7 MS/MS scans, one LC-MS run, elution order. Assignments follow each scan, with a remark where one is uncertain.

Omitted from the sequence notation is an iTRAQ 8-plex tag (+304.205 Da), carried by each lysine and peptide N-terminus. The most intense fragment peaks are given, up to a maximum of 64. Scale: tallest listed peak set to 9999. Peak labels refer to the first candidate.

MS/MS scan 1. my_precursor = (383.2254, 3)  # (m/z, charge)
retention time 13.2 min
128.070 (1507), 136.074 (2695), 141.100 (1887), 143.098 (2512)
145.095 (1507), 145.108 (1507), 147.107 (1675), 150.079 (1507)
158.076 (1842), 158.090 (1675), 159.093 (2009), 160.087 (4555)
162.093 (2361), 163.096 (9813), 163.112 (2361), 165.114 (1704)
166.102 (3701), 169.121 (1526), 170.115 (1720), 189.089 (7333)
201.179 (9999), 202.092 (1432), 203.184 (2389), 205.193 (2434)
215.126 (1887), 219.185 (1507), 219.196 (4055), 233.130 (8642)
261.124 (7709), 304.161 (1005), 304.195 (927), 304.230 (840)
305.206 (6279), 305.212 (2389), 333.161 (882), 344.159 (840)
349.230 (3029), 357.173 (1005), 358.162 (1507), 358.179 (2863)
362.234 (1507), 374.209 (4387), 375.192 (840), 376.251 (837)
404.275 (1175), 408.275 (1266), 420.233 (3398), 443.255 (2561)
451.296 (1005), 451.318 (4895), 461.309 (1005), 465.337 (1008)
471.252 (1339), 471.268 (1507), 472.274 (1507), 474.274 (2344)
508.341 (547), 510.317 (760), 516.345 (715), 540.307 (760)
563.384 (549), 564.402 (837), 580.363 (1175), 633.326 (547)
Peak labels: no ion series assigned
Proposed peptide: none found
Neutral mass: 1146.654 Da

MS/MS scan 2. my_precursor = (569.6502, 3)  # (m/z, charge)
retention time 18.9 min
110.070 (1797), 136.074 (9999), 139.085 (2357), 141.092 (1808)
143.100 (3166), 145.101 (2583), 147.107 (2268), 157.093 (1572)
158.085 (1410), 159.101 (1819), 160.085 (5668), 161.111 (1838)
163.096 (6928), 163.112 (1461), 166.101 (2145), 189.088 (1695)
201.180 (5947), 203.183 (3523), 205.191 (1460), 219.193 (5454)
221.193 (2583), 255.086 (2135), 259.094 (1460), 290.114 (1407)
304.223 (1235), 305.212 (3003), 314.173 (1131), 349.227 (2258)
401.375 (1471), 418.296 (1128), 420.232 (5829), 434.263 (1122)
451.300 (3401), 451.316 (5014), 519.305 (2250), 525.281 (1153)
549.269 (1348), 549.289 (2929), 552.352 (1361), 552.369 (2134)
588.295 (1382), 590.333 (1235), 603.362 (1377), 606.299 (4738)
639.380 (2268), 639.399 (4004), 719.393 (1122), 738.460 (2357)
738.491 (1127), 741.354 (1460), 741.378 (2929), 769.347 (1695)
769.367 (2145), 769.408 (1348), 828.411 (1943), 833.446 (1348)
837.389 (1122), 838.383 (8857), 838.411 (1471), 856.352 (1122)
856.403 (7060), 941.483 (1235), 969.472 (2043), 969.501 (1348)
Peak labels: 136.074 imm(Y); 305.212 whole tag; 420.232 b(1); 451.316 y(1); 549.289 b(2); 552.369 y(2); 588.295 b(3)-H2O; 606.299 b(3); 639.399 y(3); 738.460 y(4); 769.367 b(4); 838.383 b(5)-H2O; 856.403 b(5); 941.483 a(6); 969.472 b(6)
Proposed peptide: DEGYSLVSTK
Estimated probability: 99%
Elemental formula: C61[13C]14H123N17[15N]2O25; Neutral mass: 1705.929 Da

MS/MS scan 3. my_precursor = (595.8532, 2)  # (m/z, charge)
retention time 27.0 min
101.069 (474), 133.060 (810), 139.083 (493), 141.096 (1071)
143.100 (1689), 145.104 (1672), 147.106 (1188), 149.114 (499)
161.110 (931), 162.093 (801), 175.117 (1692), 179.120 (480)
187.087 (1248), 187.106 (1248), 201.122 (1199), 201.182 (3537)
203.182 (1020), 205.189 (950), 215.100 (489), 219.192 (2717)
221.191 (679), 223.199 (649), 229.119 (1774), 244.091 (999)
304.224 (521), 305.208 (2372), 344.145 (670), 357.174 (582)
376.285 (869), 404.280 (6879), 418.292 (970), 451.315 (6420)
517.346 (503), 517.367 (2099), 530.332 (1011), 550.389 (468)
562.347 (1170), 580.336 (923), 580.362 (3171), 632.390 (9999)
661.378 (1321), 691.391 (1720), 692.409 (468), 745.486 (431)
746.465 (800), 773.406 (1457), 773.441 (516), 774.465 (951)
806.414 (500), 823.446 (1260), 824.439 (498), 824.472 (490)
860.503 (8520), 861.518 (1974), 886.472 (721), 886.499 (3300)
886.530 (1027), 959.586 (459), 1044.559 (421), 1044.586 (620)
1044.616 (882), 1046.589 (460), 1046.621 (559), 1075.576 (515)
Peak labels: 175.117 y(1); 305.208 whole tag; 418.292 b(1); 530.332 y(4); 661.378 b(3); 746.465 a(4); 773.406 y(6); 774.465 b(4)
Proposed peptide: INELIER
Estimated probability: 90%
Elemental formula: C45[13C]7H91N14[15N]O16; Neutral mass: 1189.692 Da

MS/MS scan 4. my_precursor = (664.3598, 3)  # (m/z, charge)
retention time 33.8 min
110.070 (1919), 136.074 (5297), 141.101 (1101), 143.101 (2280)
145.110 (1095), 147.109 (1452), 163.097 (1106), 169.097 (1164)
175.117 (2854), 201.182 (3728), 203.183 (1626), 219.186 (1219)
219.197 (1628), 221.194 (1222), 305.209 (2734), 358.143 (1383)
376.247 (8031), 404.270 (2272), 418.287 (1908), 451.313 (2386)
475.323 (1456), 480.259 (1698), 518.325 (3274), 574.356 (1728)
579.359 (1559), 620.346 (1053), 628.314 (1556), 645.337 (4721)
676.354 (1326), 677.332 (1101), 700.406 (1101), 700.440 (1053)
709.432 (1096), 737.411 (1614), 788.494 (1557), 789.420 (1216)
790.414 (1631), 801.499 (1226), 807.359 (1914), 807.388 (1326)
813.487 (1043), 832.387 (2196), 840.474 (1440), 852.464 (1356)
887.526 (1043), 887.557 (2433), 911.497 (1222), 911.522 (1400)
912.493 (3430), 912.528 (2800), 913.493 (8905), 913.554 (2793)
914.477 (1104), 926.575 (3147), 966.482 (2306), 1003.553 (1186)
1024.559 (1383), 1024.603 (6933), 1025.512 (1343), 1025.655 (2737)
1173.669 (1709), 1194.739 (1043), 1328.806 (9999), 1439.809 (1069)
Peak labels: 136.074 imm(Y); 175.117 y(1); 305.209 whole tag; 358.143 internal PEM; 376.247 b(1); 574.356 b(3); 628.314 y(5)-NH3; 645.337 y(5); 737.411 b(4); 912.493 y(8); 913.493 y(8) iso1
Proposed peptide: APTYNNLPAVPEMLR at M+1
Estimated probability: 35%
Other candidates: AAALSTVQIDVENAER 15%
The fragments do not clearly separate these candidates.
Neutral mass: 1990.058 Da (M+1 peak)

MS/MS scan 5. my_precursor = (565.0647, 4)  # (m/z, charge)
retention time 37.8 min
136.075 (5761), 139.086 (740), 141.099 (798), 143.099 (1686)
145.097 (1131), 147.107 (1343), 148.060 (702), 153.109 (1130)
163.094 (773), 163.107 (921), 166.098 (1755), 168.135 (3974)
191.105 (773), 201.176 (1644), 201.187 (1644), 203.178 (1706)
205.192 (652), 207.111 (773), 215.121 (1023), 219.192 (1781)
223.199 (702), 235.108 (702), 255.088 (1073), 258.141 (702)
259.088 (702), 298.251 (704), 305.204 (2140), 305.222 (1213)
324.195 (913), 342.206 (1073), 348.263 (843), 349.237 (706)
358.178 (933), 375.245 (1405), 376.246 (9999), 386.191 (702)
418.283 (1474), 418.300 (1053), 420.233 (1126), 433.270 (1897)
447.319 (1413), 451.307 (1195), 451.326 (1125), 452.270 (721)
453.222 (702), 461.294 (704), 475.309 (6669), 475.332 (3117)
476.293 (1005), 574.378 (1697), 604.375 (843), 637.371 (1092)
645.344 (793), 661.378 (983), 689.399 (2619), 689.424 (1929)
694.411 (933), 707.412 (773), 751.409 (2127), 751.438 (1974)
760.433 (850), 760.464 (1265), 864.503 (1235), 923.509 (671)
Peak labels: no ion series assigned
Proposed peptide: unassigned
Neutral mass: 2256.230 Da

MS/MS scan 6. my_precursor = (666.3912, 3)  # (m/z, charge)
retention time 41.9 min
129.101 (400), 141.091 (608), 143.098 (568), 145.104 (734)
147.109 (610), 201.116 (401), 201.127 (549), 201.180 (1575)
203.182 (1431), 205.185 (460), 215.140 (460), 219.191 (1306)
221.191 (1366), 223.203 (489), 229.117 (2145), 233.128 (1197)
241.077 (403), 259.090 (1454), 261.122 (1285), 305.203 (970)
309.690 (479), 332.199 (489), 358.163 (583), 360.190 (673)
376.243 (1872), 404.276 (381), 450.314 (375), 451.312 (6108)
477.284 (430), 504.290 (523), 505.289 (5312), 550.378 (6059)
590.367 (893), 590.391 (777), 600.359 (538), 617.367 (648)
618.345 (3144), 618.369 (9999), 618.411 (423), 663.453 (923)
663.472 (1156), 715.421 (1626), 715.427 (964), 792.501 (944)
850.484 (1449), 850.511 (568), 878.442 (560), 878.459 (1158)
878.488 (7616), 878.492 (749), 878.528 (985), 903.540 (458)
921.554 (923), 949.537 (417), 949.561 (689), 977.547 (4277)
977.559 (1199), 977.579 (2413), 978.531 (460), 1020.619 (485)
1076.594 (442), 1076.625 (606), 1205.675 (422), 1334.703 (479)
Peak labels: 229.117 internal VE; 233.128 internal PY-CO; 259.090 internal EE; 261.122 internal PY; 360.190 internal PYV; 376.243 b(1); 451.312 y(1); 505.289 b(2); 550.378 y(2); 590.391 a(3); 600.359 b(3)-H2O; 618.369 b(3); 663.472 y(3); 715.427 b(4); 792.501 y(4); 878.492 b(5); 903.540 y(5)-H2O; 921.554 y(5); 949.561 a(6); 977.559 b(6); 1020.619 y(6); 1076.625 b(7); 1205.675 b(8); 1334.703 b(9)
Proposed peptide: AELPYVVEEIVK
Estimated probability: 99%
Elemental formula: C79[13C]14H153N19[15N]2O26; Neutral mass: 1996.152 Da

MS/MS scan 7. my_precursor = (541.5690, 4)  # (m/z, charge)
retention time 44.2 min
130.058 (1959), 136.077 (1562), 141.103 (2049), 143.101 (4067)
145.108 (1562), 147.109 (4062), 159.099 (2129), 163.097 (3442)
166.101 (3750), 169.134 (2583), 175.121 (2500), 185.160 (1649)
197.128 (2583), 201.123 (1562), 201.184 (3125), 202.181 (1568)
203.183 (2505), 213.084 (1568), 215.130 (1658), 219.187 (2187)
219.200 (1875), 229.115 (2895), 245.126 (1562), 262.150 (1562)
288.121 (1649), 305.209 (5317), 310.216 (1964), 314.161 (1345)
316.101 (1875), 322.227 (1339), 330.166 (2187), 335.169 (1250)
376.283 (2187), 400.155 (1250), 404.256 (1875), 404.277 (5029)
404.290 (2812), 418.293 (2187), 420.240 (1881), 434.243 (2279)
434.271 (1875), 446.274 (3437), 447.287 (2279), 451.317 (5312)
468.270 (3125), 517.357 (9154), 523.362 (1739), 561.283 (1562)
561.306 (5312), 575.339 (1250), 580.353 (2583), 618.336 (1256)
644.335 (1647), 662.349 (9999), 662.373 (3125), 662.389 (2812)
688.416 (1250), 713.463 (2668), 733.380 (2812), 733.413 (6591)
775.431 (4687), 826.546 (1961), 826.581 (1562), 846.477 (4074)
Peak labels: 305.209 whole tag; 376.283 a(1); 404.277 b(1); 451.317 y(1); 517.357 b(2); 580.353 y(2); 775.431 y(11)++; 826.581 b(5)
Proposed peptide: VIPVLVETEADLEK
Estimated probability: 90%
Elemental formula: C84[13C]14H167N21[15N]2O30; Neutral mass: 2162.247 Da

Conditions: The sample was taken from Thermococcus eurythermalis. Cells lysed in urea/thiourea/CHAPS, reduced, alkylated, acetone precipitated, trypsin digested, 8-plex iTRAQ labelled, pooled, SCX fractionated into 20 fractions; nano-LC C18 35 min gradient, TripleTOF 5600 IDA. Recorded for this sample: strain: A501; material: cells; medium: Thermococcales rich medium; genome: CP008887-CP008888. The proteins had been digested by trypsin. The mass spectrometer was TripleTOF 5600.